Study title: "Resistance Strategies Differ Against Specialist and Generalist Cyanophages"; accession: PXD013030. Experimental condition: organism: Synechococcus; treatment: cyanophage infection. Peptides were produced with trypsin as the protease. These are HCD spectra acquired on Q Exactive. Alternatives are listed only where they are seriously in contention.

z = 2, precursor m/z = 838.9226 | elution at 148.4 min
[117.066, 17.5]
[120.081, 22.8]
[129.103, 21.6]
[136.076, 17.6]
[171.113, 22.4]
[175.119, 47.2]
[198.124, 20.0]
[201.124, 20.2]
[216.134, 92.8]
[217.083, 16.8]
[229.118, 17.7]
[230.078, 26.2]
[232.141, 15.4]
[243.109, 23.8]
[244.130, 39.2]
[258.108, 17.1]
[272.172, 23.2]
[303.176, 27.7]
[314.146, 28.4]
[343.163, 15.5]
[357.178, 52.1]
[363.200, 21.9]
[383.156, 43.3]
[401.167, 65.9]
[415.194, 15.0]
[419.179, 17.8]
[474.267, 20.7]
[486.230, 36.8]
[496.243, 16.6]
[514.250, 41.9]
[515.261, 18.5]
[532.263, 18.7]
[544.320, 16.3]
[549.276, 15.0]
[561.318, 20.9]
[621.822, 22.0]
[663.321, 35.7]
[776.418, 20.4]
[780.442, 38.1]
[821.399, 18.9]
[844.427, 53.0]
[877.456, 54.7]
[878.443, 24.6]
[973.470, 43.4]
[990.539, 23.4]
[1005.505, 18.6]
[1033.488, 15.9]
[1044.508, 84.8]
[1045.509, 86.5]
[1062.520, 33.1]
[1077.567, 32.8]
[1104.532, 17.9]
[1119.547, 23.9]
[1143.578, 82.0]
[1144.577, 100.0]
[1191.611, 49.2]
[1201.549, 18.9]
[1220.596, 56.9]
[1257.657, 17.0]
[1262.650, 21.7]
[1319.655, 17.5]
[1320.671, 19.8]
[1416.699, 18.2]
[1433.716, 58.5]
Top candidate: (+57.02)-SVGNANSLTINWTSR
Confidence in the match: moderate
Assignments: 117.066 a1, 175.119 y1, 216.134 a2, 243.109 GNA internal, 244.130 b2, 363.200 y3, 415.194 b4, 486.230 b5, 515.261 TINW internal, 549.276 y4, 663.321 y5, 877.456 y7, 990.539 y8, 1077.567 y9, 1191.611 y10, 1262.650 y11, 1416.699 y13-NH3, 1433.716 y13